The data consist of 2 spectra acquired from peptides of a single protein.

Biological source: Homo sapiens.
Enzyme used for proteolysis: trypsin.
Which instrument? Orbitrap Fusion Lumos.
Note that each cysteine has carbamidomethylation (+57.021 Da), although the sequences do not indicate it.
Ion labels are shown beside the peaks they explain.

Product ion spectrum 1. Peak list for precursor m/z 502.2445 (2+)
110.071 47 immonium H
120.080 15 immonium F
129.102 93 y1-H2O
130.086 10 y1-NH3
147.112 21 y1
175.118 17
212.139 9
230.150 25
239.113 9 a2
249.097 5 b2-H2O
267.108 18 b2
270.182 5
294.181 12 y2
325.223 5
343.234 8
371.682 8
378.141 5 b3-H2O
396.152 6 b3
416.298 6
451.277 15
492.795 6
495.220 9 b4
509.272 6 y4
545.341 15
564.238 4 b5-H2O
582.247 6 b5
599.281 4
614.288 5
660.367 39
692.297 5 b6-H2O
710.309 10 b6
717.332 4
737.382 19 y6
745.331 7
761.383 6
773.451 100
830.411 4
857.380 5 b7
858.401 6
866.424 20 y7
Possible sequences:
1. HEEVSQFK (confidence 0.99)

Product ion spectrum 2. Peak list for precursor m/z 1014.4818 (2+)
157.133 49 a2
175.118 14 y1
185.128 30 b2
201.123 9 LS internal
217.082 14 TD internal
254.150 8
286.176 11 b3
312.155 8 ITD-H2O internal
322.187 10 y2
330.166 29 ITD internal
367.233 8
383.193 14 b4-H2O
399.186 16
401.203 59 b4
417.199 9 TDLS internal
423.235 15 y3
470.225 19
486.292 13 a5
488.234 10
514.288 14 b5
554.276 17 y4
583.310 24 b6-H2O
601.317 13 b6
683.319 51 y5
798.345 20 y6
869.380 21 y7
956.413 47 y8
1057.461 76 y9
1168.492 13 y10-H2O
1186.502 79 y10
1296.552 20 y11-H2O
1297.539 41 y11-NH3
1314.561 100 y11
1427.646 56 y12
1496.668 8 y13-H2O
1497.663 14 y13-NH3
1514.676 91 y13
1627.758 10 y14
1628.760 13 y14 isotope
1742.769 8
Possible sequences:
1. AITDLSLQETSADEMTFR (confidence 0.99)

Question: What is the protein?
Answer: Ermin (ERMN, Q8TAM6).

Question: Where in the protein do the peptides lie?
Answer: AITDLSLQETSADEMTFR (93-110), HEEVSQFK (210-217).

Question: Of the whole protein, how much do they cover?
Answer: Of 284 residues, they cover 26 (9%).